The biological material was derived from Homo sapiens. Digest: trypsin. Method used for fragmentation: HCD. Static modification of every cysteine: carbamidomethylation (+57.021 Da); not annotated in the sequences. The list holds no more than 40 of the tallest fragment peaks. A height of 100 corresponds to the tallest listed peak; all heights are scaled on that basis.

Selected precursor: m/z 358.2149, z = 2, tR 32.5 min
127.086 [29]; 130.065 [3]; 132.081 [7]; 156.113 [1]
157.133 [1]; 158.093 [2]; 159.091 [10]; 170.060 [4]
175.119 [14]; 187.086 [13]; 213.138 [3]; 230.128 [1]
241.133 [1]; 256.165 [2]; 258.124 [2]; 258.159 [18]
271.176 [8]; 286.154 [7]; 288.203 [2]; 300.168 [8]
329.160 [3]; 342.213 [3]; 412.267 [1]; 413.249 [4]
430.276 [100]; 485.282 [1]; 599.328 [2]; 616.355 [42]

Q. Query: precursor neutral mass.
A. A neutral mass of 714.415 Da follows from (m/z − 1.00728) × 2.

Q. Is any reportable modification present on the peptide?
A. No modifications to list.

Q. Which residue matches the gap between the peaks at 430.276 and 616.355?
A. Difference 186.079, in line with tryptophan (W) (residue mass 186.079).

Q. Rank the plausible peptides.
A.
- VWAAIR	probable
- VWAALR	unlikely
The sequence fits with Ile and with Leu.

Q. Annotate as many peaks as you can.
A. 158.093 y1-NH3, 159.091 imm(W), 175.119 y1, 230.128 internal WA-CO, 256.165 internal AAI, 258.124 internal WA, 258.159 a2, 271.176 y2-NH3, 286.154 b2, 288.203 y2, 300.168 y5-NH3 2+, 329.160 internal WAA, 342.213 y3-NH3, 412.267 y4-H2O, 413.249 y4-NH3, 430.276 y4, 599.328 y5-NH3, 616.355 y5

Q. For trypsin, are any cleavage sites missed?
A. There are none.

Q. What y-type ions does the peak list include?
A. y1, y2, y4 and y5.

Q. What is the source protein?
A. Glucosidase 2 subunit beta (PRKCSH, P14314), residues 272 to 277; it is shared, with other genes numbering 1.